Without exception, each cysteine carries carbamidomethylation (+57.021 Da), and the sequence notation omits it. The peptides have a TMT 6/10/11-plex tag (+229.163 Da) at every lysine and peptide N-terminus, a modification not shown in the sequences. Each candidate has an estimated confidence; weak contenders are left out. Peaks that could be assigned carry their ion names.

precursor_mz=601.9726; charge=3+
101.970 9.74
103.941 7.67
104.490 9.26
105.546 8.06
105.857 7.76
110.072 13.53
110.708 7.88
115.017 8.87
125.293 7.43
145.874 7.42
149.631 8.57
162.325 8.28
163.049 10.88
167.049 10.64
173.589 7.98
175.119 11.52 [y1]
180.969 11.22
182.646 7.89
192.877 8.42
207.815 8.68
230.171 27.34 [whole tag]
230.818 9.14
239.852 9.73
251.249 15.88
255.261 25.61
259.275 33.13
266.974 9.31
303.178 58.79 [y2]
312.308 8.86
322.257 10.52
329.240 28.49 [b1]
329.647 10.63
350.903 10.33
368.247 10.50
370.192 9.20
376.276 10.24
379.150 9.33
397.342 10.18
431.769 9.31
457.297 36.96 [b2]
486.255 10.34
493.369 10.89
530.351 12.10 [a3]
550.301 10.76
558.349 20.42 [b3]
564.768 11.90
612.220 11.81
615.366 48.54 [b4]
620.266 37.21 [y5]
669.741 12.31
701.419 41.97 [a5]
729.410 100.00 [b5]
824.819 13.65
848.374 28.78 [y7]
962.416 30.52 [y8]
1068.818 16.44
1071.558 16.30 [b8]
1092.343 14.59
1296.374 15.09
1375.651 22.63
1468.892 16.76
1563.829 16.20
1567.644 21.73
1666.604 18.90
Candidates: {"VQTGNINDLSDDQR": "99%"}
Elemental formula: C70[13C]4H123N22[15N]O29 | Theoretical neutral mass: 1802.8962 Da | Explained intensity: 46% | Backbone bonds with an ion: 11 of 13 | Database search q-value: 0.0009 | From protein: phenylalanine--tRNA ligase (MGAL_10B027960, A0A8B6EBF2) | Location: 137-150 | Precursor neutral mass: 1802.896 Da | Stretches of unproven order: S10-D12

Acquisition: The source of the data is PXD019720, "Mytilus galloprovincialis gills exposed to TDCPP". The sample derives from Mytilus galloprovincialis. The sample: run type: fraction series; material: gills; mixed conditions: control, solvent control (acetone) and TDCPP 10 µg/L at 7 and 28 days; extract: high pH reversed-phase peptide fraction; fraction: fraction 1. Protease for the digest: trypsin. The instrument was LTQ Orbitrap Elite.